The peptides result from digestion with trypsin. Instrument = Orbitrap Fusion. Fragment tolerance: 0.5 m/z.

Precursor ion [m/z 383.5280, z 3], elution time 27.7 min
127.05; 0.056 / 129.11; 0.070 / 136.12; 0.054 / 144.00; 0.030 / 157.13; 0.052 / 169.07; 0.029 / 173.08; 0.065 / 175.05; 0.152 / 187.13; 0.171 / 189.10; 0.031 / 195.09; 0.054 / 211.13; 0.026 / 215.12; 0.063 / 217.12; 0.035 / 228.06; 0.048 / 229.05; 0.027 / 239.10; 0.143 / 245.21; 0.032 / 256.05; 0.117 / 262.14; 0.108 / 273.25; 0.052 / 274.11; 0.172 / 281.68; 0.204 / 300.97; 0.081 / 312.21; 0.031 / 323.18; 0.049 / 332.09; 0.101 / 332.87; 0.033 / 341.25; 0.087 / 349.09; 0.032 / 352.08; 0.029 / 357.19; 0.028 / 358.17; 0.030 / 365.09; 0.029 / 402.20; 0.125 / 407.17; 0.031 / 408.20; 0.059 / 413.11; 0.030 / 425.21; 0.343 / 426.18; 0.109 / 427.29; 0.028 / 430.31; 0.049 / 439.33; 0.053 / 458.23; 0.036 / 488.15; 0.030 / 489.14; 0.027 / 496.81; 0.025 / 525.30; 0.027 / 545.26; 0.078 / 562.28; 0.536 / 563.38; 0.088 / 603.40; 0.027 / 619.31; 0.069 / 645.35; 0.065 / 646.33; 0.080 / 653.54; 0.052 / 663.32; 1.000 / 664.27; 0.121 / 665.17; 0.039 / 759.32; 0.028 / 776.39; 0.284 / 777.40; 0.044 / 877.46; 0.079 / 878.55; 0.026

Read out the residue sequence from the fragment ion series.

Charge 3+ and m/z 383.5280 put the neutral mass of the precursor at 1147.562 Da.

From the C-terminus, the y series, with water plus one proton (19.018) as its origin:
y1 175.05: +156.03 = R
y2 262.14: +87.09 = S
y3 425.21: +163.07 = Y
y4 562.28: +137.07 = H
y5 663.32: +101.04 = T
y6 776.39: +113.07 = L/I
y7 877.46: +101.07 = T
MH+ exceeds the last y ion by 271.11, corresponding to a mass that would fit D + R

So far the sequence reads <gap 271.11>TLTHYSR, with masses in place of the unread parts. L = Leu or Ile.

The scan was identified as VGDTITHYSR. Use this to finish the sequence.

271.11: VGD, 271.117 by calculation
The whole peptide comes to 1147.562 Da, against 1147.562 measured.

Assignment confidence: high, 99%
Annotation:
175.05,y1 +R
262.14,y2 +S
425.21,y3 +Y
562.28,y4 +H
281.68,y4^2
663.32,y5 +T
332.09,y5^2
776.39,y6 +I
877.46,y7 +T
439.33,y7^2
496.81,y8^2 +D
525.30,y9^2 +G
187.13,b4^2
407.17,y3-H2O
408.20,y3-NH3
545.26,y4-NH3
645.35,y5-H2O
646.33,y5-NH3
129.11,a2
136.12,immonium Y
426.18,y3 13C
563.38,y4 13C
664.27,y5 13C
777.40,y6 13C
878.55,y7 13C